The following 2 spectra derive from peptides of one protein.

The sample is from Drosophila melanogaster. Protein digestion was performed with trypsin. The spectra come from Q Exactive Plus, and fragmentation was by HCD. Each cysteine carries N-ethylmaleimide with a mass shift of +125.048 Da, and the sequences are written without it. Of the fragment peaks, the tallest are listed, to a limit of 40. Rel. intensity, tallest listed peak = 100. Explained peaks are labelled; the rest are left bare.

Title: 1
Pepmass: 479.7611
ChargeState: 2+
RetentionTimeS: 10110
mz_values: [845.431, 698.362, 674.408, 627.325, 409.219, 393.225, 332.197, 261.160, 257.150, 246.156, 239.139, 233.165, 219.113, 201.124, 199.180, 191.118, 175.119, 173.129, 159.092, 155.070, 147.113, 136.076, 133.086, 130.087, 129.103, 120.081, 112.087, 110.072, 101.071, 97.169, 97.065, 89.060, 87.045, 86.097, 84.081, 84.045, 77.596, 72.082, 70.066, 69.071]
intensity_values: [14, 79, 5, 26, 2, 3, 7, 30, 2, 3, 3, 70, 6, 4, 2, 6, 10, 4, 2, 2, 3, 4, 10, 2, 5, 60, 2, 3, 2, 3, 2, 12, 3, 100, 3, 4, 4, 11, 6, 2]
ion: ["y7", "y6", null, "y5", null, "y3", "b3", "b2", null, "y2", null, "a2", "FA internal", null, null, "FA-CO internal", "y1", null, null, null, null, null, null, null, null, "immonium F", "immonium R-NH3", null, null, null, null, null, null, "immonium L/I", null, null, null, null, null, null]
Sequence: LFAFSFAR
Probability: 99%

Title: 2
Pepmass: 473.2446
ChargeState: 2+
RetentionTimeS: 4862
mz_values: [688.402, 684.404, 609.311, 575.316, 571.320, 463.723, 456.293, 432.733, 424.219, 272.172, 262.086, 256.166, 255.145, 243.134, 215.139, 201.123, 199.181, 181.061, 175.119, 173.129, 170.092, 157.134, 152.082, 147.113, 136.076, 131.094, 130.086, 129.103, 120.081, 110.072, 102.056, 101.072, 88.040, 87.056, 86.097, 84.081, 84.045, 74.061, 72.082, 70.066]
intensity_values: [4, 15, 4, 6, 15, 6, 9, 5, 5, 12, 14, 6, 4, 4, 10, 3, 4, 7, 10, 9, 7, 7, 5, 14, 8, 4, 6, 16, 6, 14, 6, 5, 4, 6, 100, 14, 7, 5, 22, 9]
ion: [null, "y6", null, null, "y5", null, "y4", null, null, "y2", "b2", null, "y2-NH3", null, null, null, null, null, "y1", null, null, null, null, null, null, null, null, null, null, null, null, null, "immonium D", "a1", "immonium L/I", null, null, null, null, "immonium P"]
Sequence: NM[Oxidation]LDAIPR
Probability: 99%

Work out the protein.
Sponge, isoform E (spg, Q9VAS8).